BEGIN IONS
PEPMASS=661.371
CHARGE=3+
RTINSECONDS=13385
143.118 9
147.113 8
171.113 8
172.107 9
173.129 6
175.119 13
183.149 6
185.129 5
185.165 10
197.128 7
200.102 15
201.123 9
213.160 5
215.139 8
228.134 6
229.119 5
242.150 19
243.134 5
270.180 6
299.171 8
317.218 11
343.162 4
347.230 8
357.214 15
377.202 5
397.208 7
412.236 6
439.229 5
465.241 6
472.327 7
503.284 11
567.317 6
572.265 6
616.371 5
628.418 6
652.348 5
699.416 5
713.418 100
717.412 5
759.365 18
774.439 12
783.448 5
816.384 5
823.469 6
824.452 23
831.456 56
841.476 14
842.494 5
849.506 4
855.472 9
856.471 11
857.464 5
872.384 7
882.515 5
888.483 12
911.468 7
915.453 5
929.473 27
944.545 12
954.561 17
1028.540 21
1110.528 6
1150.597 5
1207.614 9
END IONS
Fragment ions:
713.42 y7
929.47 b10
824.45 y8-NH3
1028.54 b11
242.15 int. LQ
759.37 b8
954.56 y9
357.21 y7²⁺
200.10 int. AGA
841.48 y8
503.28 y5
317.22 y3
185.17 int. VL-CO
143.12 a2
171.11 b2
147.11 y1
299.17 int. GALG
911.47 b10-H2O
397.21 b4
270.18 int. LGV
823.47 y8-H2O
412.24 y8-H2O²⁺
567.32 int. PLADGL
213.16 int. VL
616.37 y6
185.13 int. AL
Proposed peptide: IGPEYAGALGVLQPLADGLK
Estimated confidence: 0.99
Molecular formula: C91H148N22O27 | Theoretical neutral mass: 1981.0884 Da | Intensity explained: 56% | Cleavages seen: 11 of 19 | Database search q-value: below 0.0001

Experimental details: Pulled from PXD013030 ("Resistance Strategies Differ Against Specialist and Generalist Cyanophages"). Conditions of this sample: organism: Synechococcus; treatment: cyanophage infection. Digestion: trypsin. Precursors were fragmented using HCD; instrument: Q Exactive.